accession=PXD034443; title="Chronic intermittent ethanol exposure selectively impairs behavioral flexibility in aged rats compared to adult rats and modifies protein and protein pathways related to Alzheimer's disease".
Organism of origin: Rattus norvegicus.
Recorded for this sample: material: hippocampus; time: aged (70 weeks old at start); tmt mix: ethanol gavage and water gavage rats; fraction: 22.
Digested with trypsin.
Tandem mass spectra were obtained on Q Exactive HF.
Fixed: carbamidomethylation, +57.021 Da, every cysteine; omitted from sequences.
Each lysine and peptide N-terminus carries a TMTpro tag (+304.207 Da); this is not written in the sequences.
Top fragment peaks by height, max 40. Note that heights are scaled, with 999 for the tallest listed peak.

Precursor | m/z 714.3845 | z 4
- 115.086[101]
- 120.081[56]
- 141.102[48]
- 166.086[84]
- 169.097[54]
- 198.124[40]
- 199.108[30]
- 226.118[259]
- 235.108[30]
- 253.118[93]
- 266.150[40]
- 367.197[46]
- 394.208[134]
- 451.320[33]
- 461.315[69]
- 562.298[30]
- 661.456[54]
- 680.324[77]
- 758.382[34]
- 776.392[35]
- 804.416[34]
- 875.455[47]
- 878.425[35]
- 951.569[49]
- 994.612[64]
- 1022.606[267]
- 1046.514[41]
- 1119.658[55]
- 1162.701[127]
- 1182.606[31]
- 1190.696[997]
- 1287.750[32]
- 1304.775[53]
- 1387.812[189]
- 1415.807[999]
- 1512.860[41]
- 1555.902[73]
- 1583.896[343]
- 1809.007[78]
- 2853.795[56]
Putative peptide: RPPPAQAPAPQPAPQPAPTPSVGSSF (prob. 99%)
Modified residues: only the fixed ones
Molecular formula: C123[13C]7H201N33[15N]2O37
Monoisotopic mass: 2853.5098 Da
Mass error: -0.3 ppm
Share of listed intensity explained: 90%
Protein: Synapsin-2 (Syn2, Q63537)
Protein positions: 59-84
Measured neutral mass: 2853.509 Da
Order taken from the database: P2-Q6, P14-Q15, P16-A17, P18-T19, P20-S24
Peak identities: [(120.081, "imm(F)"), (141.102, "PA-CO internal"), (166.086, "y1"), (169.097, "PA internal"), (198.124, "PQ-CO internal"), (199.108, "PT internal"), (226.118, "PQ internal"), (235.108, "y2-H2O"), (253.118, "y2"), (266.150, "PPA internal"), (367.197, "PAPT internal"), (394.208, "PPAQ internal"), (461.315, "b1"), (562.298, "PPPAQA internal"), (680.324, "y7"), (878.425, "y9"), (951.569, "b6"), (994.612, "a7"), (1022.606, "b7"), (1046.514, "y11"), (1119.658, "b8"), (1162.701, "a9"), (1190.696, "b9"), (1287.750, "b10"), (1387.812, "a11"), (1415.807, "b11"), (1512.860, "b12"), (1555.902, "a13"), (1583.896, "b13"), (1809.007, "b15")]